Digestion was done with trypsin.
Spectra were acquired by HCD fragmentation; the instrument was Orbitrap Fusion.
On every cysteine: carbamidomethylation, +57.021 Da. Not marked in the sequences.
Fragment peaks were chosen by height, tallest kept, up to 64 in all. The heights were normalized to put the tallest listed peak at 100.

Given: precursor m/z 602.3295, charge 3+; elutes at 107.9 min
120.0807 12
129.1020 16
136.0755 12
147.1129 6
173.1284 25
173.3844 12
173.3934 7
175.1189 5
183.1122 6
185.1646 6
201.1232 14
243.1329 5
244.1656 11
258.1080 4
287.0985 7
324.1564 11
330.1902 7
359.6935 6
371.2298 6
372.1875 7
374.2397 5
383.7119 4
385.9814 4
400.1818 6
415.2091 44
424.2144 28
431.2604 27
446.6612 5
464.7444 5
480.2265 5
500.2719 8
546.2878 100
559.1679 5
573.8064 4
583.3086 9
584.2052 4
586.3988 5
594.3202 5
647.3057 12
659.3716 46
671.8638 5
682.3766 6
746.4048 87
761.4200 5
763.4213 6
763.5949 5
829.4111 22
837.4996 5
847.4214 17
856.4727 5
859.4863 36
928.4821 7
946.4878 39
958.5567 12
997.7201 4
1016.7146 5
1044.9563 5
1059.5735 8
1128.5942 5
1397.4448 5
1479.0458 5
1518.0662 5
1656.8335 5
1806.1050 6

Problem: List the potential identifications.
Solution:
  KLEEM[Oxidation]VTVLSIDGGGIK [99%]

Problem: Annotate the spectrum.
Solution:
129.1020 y1-18
147.1129 y1
173.1284 internal VT-28
183.1122 internal VT-18
201.1232 internal VT
243.1329 internal LE
287.0985 internal DGGG
324.1564 b5^2+
330.1902 y7^2+
371.2298 b3
374.2397 y4
415.2091 b7-18^2+
424.2144 b7^2+
431.2604 y5
464.7444 b8-18^2+
500.2719 b4
546.2878 y6
573.8064 b10^2+
583.3086 b5-64
647.3057 b5
659.3716 y7
682.3766 b6-64
746.4048 y8
829.4111 b7-18
847.4214 b7
859.4863 y9
928.4821 b8-18
946.4878 b8
958.5567 y10
1059.5735 b9
1128.5942 b10-18

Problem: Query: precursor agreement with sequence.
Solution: From the calculated m/z, 602.3290, an error of +0.8 ppm follows.

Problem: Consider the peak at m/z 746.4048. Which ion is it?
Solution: m/z 746.4048 is assigned as y8, that is, the last 8 residues (SIDGGGIK), charge 1+.

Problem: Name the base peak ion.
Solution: Ion: y6. m/z: 546.2878. Corresponds to the last 6 residues (DGGGIK), charge 1+.

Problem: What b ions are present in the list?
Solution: b3, b4, b5, b7, b8, b9 and b10.